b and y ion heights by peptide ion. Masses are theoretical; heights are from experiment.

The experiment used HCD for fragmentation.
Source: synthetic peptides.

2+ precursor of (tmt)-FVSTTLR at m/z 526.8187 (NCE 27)
175.119	100 <y1>
288.203	6 <y2>
377.239	9 <b1>
476.307	9 <b2>
490.298	2 <y4>
563.339	3 <b3>
577.330	6 <y5>
664.387	4 <b4>
676.399	10 <y6>
765.434	17 <b5>
878.518	15 <b6>

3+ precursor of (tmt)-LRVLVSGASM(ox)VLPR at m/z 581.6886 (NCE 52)
175.119	100 <y1>
193.132	2 <y3++>
250.181	85 <b2++>
272.172	69 <y2>
299.716	10 <b3++>
343.254	43 <b1>
356.258	17 <b4++>
385.256	19 <y3>
405.792	9 <b5++>
449.308	14 <b6++>
477.819	55 <b7++>
484.324	28 <y4>
513.337	38 <b8++>
556.853	34 <b9++>
711.508	7 <b4>
954.630	10 <b7>
1025.667	5 <b8>

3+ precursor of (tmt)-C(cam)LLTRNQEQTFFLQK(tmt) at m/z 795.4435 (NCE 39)
376.276	100 <y1>
390.201	35 <b1>
437.263	9 <b5++>
494.284	10 <b6++>
503.285	30 <b2>
504.334	63 <y2>
558.313	6 <b7++>
616.369	39 <b3>
617.418	50 <y3>
622.835	24 <b8++>
686.864	30 <b9++>
699.385	4 <y9++>
717.417	21 <b4>
737.388	46 <b10++>
764.487	44 <y4>
810.922	45 <b11++>
884.456	34 <b12++>
884.981	27 <y12++>
911.555	22 <y5>
940.998	13 <b13++>
941.523	17 <y13++>
987.561	5 <b6>
998.065	10 <y14++>
1012.603	15 <y6>
1115.619	35 <b7>

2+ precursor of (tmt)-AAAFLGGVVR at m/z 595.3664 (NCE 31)
175.119	73 <y1>
274.187	5 <y2>
301.207	40 <b1>
372.244	31 <b2>
373.256	3 <y3>
409.748	3 <y8++>
430.277	4 <y4>
443.282	32 <b3>
487.299	16 <y5>
590.350	56 <b4>
600.383	19 <y6>
703.434	34 <b5>
747.451	25 <y7>
760.456	19 <b6>
817.477	100 <b7>
818.488	57 <y8>
889.525	71 <y9>
916.545	74 <b8>
1015.614	37 <b9>

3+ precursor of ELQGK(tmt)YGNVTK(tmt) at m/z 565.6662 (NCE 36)
243.134	8 <b2>
376.276	71 <y1>
477.323	100 <y2>
560.303	8 <b8++>
576.392	29 <y3>
634.392	9 <y7++>
662.903	58 <y8++>
690.435	18 <y4>
726.932	26 <y9++>
747.456	35 <y5>
785.472	5 <b5>
910.520	17 <y6>

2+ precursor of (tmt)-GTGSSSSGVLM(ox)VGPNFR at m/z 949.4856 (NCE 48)
175.119	58 <y1>
287.192	41 <b1>
322.187	23 <y2>
388.239	19 <b2>
445.261	28 <b3>
532.293	29 <b4>
533.283	22 <y4>
590.305	28 <y5>
619.325	27 <b5>
689.373	12 <y6>
706.357	20 <b6>
793.389	30 <b7>
850.410	100 <b8>
949.479	45 <b9>
1062.563	16 <b10>

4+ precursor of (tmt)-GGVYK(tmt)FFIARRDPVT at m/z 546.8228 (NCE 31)
316.187	50 <y3>
482.305	25 <b5++>
555.839	25 <b6++>
623.701	100 <b12+++>

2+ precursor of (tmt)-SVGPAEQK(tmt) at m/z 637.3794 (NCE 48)
317.202	100 <b1>
376.276	48 <y1>
416.271	36 <b2>
473.292	33 <b3>
504.334	32 <y2>
633.377	20 <y3>
641.382	13 <b5>
770.425	18 <b6>
801.467	13 <y5>
858.488	26 <y6>

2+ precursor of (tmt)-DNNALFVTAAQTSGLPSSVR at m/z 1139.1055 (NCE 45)
175.119	48 <y1>
274.187	9 <y2>
345.197	66 <b1>
361.219	8 <y3>
448.251	3 <y4>
459.240	39 <b2>
573.283	100 <b3>
644.320	88 <b4>
658.388	4 <y6>
715.410	9 <y7>
757.404	57 <b5>
802.442	7 <y8>
903.489	7 <y9>
904.473	27 <b6>
1003.541	10 <b7>
1031.548	3 <y10>
1102.585	4 <y11>
1104.589	3 <b8>
1173.622	5 <y12>
1246.663	1 <b10>
1274.670	6 <y13>
1373.738	3 <y14>
1374.721	2 <b11>
1520.807	4 <y15>
1633.891	2 <y16>
1933.014	2 <y19>